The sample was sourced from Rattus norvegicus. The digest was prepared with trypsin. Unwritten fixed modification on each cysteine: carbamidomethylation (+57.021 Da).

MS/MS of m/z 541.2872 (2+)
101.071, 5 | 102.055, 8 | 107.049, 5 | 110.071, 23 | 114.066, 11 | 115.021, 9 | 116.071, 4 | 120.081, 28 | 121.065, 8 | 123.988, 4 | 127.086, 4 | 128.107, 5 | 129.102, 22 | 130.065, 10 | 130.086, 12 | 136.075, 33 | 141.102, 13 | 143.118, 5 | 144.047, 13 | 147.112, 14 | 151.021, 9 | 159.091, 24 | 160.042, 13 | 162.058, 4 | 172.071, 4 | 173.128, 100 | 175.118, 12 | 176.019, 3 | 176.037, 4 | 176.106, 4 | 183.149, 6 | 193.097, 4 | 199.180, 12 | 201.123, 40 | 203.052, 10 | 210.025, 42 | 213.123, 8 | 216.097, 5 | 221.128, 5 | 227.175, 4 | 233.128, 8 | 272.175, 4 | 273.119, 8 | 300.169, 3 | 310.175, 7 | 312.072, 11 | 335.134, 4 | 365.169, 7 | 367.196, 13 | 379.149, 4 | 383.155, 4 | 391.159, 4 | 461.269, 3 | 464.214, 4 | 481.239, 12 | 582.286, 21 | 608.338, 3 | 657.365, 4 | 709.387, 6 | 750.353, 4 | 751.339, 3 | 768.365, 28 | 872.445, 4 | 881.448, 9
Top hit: SLIWTNGYK (prob. 99%)
Bonds covered: 7 of 8
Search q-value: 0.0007
Observed mass: 1080.560 Da
Ion assignments: y1-H2O = 129.102; y1-NH3 = 130.086; imm(Y) = 136.075; y1 = 147.112; imm(W) = 159.091; internal NG = 172.071; a2 = 173.128; internal LI-CO = 199.180; b2 = 201.123; internal TN = 216.097; internal LI = 227.175; internal IW-CO = 272.175; internal TNG = 273.119; internal IW = 300.169; y2 = 310.175; internal NGY = 335.134; y3 = 367.196; y4-NH3 = 464.214; y4 = 481.239; y5 = 582.286; y6-H2O = 750.353; y6-NH3 = 751.339; y6 = 768.365; y7 = 881.448